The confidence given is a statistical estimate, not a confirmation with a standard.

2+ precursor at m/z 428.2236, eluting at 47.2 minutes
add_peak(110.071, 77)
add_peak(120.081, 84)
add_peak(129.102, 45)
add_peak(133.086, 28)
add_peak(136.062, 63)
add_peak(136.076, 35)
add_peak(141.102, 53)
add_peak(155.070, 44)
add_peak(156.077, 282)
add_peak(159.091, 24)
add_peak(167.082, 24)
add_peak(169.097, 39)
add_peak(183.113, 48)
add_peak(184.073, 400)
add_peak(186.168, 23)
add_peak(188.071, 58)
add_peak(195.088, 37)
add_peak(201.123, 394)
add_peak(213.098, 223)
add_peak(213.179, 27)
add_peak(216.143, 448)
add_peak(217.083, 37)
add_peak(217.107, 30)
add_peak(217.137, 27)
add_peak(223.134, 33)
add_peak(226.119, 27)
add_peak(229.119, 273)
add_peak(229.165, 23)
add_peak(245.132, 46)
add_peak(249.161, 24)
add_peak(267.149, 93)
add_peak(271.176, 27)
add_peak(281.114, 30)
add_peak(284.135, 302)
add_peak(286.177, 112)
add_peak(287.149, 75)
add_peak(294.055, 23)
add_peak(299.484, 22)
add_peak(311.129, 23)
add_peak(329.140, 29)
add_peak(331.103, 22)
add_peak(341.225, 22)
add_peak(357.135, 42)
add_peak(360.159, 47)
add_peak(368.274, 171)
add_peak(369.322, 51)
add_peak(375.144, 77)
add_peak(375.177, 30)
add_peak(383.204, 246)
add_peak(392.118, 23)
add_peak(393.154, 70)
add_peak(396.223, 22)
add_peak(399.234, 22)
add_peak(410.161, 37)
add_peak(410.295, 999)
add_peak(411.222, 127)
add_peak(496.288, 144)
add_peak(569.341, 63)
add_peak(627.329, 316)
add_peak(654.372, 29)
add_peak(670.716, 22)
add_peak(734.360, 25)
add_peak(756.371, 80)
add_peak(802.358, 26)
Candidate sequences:
* VEMLVAGH	99%
Chemical formula: C37H62N10O11S
Error: +0.7 ppm
Matched intensity: 38%
Backbone bonds with an ion: 7 of 7
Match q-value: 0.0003
Species: Homo sapiens
Precursor neutral mass: 854.433 Da
Ions assigned:
add_peak(110.071, 77) imm(H)
add_peak(120.081, 84) unknown
add_peak(129.102, 45) unknown
add_peak(133.086, 28) unknown
add_peak(136.062, 63) unknown
add_peak(136.076, 35) unknown
add_peak(141.102, 53) unknown
add_peak(155.070, 44) unknown
add_peak(156.077, 282) y1
add_peak(159.091, 24) unknown
add_peak(167.082, 24) unknown
add_peak(169.097, 39) unknown
add_peak(183.113, 48) unknown
add_peak(184.073, 400) unknown
add_peak(186.168, 23) unknown
add_peak(188.071, 58) unknown
add_peak(195.088, 37) y2-H2O
add_peak(201.123, 394) a2
add_peak(213.098, 223) y2
add_peak(213.179, 27) unknown
add_peak(216.143, 448) unknown
add_peak(217.083, 37) unknown
add_peak(217.107, 30) unknown
add_peak(217.137, 27) unknown
add_peak(223.134, 33) unknown
add_peak(226.119, 27) unknown
add_peak(229.119, 273) b2
add_peak(229.165, 23) unknown
add_peak(245.132, 46) unknown
add_peak(249.161, 24) unknown
add_peak(267.149, 93) unknown
add_peak(271.176, 27) unknown
add_peak(281.114, 30) unknown
add_peak(284.135, 302) y3
add_peak(286.177, 112) unknown
add_peak(287.149, 75) unknown
add_peak(294.055, 23) unknown
add_peak(299.484, 22) unknown
add_peak(311.129, 23) unknown
add_peak(329.140, 29) unknown
add_peak(331.103, 22) unknown
add_peak(341.225, 22) unknown
add_peak(357.135, 42) unknown
add_peak(360.159, 47) b3
add_peak(368.274, 171) unknown
add_peak(369.322, 51) unknown
add_peak(375.144, 77) unknown
add_peak(375.177, 30) unknown
add_peak(383.204, 246) y4
add_peak(392.118, 23) unknown
add_peak(393.154, 70) unknown
add_peak(396.223, 22) unknown
add_peak(399.234, 22) unknown
add_peak(410.161, 37) unknown
add_peak(410.295, 999) unknown
add_peak(411.222, 127) unknown
add_peak(496.288, 144) y5
add_peak(569.341, 63) unknown
add_peak(627.329, 316) y6
add_peak(654.372, 29) unknown
add_peak(670.716, 22) unknown
add_peak(734.360, 25) unknown
add_peak(756.371, 80) y7
add_peak(802.358, 26) unknown

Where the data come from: Taxonomy: Homo sapiens. Sample details: material: primary tumor tissue (large intestine); clinical group: colorectal adenocarcinoma; extract: HLA class I peptides (W6/32 immunoprecipitation). Was there a digestion step? No, the peptides were measured without protease treatment. MS used: Orbitrap Ascend.